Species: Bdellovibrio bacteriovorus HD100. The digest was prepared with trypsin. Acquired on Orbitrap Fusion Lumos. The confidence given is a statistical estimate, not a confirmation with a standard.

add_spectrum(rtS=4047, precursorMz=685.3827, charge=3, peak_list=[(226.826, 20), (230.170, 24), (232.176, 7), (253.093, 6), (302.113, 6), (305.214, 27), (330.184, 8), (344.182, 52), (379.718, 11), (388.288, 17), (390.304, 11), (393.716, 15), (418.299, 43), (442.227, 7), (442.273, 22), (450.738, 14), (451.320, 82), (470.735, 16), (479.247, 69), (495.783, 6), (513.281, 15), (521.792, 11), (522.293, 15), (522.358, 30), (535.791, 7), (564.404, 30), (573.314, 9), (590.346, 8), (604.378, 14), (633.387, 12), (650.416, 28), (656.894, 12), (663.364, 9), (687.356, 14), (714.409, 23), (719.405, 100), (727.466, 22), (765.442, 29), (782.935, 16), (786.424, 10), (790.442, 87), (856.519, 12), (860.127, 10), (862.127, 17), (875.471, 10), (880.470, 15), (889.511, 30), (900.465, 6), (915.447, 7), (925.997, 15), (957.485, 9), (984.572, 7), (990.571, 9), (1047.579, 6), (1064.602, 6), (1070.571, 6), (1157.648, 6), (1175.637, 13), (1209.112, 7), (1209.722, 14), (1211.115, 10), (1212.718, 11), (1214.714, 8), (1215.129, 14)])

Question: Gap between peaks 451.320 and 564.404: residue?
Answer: The spacing comes out at 113.084. That corresponds to leucine or isoleucine (L/I), residue mass 113.084.

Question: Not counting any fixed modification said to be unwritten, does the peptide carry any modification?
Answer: Yes: a TMTpro tag on the N-terminus and a TMTpro tag on K12.

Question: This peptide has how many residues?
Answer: Peptide length = 12 residues.

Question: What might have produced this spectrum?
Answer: {"(+304.21)-HMNVNGIQEYLK(+304.21)": "99%"}

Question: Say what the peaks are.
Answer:
  451.32 y1
  479.25 b6^2
  344.18 b3^2
  564.40 y2
  305.21 intact tag
  727.47 y3
  442.27 b1
  470.74 b6-NH3^2
  393.72 b4^2
  687.36 b3
  450.74 b5^2
  786.42 b4
  957.49 b6
  573.31 b2
  984.57 y5
  535.79 b7^2
  442.23 b5-NH3^2
  1070.57 b7
  900.47 b5
Probably mixed in: (+304.21)-LWDAVTGQHDK(+304.21)DDQAK(+304.21), 4+, precursor 685.63. Ions: y2 522.36, b2 604.38, y3 650.42, b3 719.41, y4 765.44, b4 790.44, y5 880.47, b5 889.51, b7 1047.58, b8 1175.64